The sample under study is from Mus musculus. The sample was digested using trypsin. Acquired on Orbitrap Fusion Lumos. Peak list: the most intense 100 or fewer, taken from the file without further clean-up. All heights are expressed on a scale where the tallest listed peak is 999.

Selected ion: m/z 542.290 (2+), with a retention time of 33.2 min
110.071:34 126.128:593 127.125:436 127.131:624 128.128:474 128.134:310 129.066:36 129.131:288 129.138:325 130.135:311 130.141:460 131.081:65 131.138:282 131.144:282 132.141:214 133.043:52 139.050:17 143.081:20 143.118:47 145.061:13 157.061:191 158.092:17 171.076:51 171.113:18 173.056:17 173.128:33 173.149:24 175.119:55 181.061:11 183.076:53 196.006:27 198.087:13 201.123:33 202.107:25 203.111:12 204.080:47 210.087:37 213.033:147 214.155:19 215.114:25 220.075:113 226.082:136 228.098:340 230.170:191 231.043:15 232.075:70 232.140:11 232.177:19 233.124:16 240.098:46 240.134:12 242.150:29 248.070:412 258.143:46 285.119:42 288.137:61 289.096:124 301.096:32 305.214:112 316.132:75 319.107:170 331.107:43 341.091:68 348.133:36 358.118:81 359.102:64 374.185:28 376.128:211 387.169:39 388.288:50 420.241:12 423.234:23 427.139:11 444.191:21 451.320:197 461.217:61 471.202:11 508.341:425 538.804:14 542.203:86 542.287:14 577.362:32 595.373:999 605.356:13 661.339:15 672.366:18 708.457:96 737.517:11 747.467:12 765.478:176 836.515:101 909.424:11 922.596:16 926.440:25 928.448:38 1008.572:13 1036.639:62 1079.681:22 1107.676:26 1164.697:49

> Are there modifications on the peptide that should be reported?
Yes. The peptide carries the following: carbamidomethylation on C2 and a TMTpro tag on K8.

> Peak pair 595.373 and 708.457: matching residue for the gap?
The spacing of 113.084 matches leucine or isoleucine (L/I), whose residue mass is 113.084.

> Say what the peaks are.
451.320 y1+
508.341 y2+
595.373 y3+
708.457 y4+
765.478 y5+
836.515 y6+
248.070 b2+
319.107 b3+
376.128 b4+
577.362 y3-H2O+
747.467 y5-H2O+
301.096 b3-H2O+
358.118 b4-H2O+
471.202 b5-H2O+
220.075 a2+
348.133 a4+
129.066 internal-AG
143.118 internal-GI-CO
145.061 internal-SG
171.113 internal-GI
173.128 internal-IS-CO
201.123 internal-IS
204.080 internal-C[Carbamidomethyl]A-CO
232.075 internal-C[Carbamidomethyl]A
240.134 internal-GIS-H2O
242.150 internal-AGI
258.143 internal-GIS
289.096 internal-C[Carbamidomethyl]AG
133.043 C(cam) immonium
305.214 whole tag
126.128 tag reporter
127.125 tag reporter
127.131 tag reporter
128.128 tag reporter
128.134 tag reporter
129.131 tag reporter
129.138 tag reporter
130.135 tag reporter
130.141 tag reporter
131.138 tag reporter
131.144 tag reporter
132.141 tag reporter

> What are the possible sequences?
SC[Carbamidomethyl]AGISGK[TMTpro] (0.99)

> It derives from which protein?
ER lumen protein-retaining receptor 2 (Kdelr2, Q9CQM2), residues 28 to 35; the same sequence is also encoded elsewhere (other genes: 2).

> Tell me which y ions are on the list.
y1, y2, y3, y4, y5 and y6.